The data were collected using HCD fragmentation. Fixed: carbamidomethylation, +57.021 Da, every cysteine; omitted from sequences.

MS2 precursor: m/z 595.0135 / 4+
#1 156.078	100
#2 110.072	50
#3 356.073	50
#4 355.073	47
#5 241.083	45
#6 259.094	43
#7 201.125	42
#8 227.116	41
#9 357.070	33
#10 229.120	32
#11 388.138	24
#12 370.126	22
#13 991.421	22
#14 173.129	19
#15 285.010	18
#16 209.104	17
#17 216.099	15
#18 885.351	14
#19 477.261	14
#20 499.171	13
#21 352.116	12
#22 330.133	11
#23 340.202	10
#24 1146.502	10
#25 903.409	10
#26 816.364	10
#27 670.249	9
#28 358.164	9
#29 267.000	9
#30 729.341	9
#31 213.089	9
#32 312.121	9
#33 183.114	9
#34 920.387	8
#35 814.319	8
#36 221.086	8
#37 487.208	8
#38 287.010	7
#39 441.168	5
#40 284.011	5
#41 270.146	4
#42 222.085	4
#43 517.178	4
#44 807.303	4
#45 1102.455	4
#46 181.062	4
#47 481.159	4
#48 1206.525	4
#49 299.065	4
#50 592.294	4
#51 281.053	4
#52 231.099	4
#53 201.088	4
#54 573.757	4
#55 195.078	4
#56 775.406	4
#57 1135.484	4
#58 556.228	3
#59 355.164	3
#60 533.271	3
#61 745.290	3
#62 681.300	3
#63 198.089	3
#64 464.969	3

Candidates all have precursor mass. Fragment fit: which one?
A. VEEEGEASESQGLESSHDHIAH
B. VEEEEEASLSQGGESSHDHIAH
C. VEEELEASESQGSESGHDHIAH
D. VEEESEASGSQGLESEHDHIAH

The answer is B, VEEEEEASLSQGGESSHDHIAH.

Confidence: confident
Identified fragments:
y(1) 156.078
imm H 110.072
internal-EE-H2O 241.083
internal-EE 259.094
a(2) 201.125
y(2) 227.116
b(2) 229.120
internal-EEE 388.138
internal-EEE-H2O 370.126
y(2)-H2O 209.104
internal-SQ 216.099
b(8)-H2O 885.351
y(4) 477.261
internal-EEA 330.133
y(3) 340.202
y(11) 1146.502
y(8) 903.409
b(3) 358.164
y(6) 729.341
internal-EEA-H2O 312.121
b(4) 487.208
internal-EEEE 517.178
y(5) 592.294
internal-EE-CO 231.099
internal-EA 201.088
y(11)^2 573.757
b(6) 745.290
y(13)^2 681.300
internal-SQ-H2O 198.089